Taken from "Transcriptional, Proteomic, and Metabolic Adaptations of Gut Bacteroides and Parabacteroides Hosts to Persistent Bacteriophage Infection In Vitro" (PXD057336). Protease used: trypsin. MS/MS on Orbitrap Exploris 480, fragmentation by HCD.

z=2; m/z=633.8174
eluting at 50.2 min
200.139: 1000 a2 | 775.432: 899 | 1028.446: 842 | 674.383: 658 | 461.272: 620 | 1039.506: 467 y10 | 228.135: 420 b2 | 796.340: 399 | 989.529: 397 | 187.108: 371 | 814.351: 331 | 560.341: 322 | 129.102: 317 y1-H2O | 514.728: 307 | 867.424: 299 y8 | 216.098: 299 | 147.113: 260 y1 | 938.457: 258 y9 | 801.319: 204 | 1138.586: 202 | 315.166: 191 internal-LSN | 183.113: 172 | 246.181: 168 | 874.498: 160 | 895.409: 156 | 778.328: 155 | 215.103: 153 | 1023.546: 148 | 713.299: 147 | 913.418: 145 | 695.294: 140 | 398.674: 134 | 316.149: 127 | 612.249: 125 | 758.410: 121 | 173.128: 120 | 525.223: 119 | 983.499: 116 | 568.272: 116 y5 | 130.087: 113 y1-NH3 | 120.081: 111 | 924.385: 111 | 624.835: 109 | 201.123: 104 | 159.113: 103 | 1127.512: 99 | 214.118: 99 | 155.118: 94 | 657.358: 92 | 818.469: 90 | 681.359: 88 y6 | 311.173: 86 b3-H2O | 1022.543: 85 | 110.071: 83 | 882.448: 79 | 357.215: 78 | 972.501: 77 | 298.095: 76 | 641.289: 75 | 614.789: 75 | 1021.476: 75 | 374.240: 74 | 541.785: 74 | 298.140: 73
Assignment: NLTAGELSNGYK
Match probability: 99%
Next best: -
Modifications: none
Formula: C54H87N15O20
Theoretical neutral mass: 1265.6252 Da
Explained intensity: 26%
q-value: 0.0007
Residues the ladder does not order: N1-L2, G5-E6, S8-Y11
Apparently also in the isolation window: NLC(+57.02)HSTTVDVTNVSQVK, charge 3, m/z 634.65; its peaks: y2 246.181, y3 374.240, y4 461.272, b4 525.223, y5 560.341, y6 674.383, y7 775.432, b7 814.351, y8 874.498, b8 913.418, y9 989.529, b9 1028.446, b10 1127.512